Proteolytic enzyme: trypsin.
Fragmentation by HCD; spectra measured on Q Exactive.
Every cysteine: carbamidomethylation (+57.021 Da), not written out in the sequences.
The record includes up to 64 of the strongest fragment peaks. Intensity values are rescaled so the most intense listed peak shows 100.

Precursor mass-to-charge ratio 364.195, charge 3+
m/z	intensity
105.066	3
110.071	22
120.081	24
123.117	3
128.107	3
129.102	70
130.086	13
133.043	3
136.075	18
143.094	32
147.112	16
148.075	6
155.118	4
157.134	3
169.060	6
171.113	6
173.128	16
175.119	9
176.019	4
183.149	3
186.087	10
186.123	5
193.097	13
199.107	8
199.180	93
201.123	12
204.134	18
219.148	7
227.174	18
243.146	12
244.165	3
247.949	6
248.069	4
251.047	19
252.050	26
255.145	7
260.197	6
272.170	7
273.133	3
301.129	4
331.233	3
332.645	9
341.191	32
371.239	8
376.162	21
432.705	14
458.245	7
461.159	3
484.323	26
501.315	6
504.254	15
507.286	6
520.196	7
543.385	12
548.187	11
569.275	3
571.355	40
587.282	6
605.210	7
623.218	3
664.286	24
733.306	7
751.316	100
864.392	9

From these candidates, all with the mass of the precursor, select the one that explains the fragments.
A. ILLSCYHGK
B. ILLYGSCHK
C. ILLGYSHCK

ILLSCYHGK, option A.

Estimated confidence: 0.99
Fragment ions:
imm. H	110.07
y1-H2O	129.10
y1-NH3	130.09
imm. C(cam)	133.04
imm. Y	136.08
y1	147.11
LS-CO internal	173.13
y2-H2O	186.12
a2	199.18
LS internal	201.12
y2	204.13
b2	227.17
SC internal	248.07
YH-CO internal	273.13
YH internal	301.13
y5 2+	332.65
y3	341.19
y6 2+	376.16
y7 2+	432.71
CYH internal	461.16
y4	504.25
SCYH internal	548.19
y5	664.29
y6-H2O	733.31
y6	751.32
y7	864.39